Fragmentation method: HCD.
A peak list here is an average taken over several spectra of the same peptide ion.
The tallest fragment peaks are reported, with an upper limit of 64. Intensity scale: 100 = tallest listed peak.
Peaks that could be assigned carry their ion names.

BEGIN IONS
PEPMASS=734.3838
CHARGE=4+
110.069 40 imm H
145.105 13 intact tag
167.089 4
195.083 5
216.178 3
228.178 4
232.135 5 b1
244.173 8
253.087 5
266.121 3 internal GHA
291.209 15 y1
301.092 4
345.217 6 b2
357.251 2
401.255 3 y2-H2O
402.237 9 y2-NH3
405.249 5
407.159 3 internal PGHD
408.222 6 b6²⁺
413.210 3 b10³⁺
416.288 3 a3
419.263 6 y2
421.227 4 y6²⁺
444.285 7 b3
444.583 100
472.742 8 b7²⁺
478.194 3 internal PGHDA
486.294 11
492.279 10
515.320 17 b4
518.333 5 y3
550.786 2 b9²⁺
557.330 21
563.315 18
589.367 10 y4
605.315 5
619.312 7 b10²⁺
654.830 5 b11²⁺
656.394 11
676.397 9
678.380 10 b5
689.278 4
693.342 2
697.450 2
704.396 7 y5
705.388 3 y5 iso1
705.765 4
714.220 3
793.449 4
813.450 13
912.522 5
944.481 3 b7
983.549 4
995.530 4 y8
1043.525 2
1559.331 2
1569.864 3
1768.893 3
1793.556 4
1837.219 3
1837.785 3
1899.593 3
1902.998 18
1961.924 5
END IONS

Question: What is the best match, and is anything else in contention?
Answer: {"(itraq4)-SLVAYHEVGHAVC(cam)GTLTPGHDAVQK(itraq4)": "99%"}

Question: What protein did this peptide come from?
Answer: ATP-dependent zinc metalloprotease FTSH 2, chloroplastic (FTSH2, O80860), residues 483 to 507.

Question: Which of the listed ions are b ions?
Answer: b1, b2, b3, b4, b5, b6, b7, b9, b10 and b11.

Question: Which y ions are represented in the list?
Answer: y1, y2, y3, y4, y5, y6 and y8.

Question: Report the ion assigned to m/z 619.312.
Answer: mz=619.312; ion=b10²⁺; description=the first 10 residues (SLVAYHEVGH), charge 2+